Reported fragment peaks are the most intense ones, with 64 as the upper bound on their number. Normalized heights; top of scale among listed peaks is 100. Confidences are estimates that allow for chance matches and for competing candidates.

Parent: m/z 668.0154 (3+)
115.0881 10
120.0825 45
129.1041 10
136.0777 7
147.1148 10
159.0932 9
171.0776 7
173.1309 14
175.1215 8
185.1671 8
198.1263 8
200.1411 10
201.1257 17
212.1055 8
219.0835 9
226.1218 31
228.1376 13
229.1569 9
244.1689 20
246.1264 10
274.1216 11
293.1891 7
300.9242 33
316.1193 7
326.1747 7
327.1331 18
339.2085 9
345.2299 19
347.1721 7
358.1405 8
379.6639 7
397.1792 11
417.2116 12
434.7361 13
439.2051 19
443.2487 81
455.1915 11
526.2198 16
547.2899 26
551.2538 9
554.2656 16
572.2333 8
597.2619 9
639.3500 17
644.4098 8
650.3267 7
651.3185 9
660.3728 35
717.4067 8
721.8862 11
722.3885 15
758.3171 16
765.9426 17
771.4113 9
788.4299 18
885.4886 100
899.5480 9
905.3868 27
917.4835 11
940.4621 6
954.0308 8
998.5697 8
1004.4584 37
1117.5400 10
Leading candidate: THWM(ox)WFVLPQLSDLGR
Estimated probability: 99%
Modifications: oxidation on M4 | Formula: C94H136N24O23S | Intensity explained: 55% | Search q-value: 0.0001 | Taxon: Leuconostoc gelidum | Measured neutral mass: 2001.024 Da
Fragment matches: [(885.4886, "y8"), (443.2487, "y8^2"), (120.0825, "Imm-F"), (1004.4584, "b7"), (660.3728, "y6"), (226.1218, "int(PQ)"), (905.3868, "b6"), (547.2899, "y5"), (345.2299, "y3"), (788.4299, "y7"), (201.1257, "int(LS)"), (758.3171, "b5"), (173.1309, "int(LS-CO)"), (434.7361, "y8-NH3^2"), (1117.5400, "b8"), (339.2085, "int(LPQ)"), (771.4113, "y7-NH3"), (159.0932, "Imm-W"), (572.2333, "b4"), (198.1263, "int(PQ-CO)"), (998.5697, "y9"), (175.1215, "y1"), (379.6639, "b5^2"), (940.4621, "b7-CH4SO")]

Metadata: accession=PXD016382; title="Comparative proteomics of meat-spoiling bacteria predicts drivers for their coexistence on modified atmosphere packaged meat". Sample details: material: bacterial cells; medium: meat simulation medium; time: exponential growth phase. The protease used was trypsin. How were the spectra acquired? On Q Exactive HF-X, using HCD.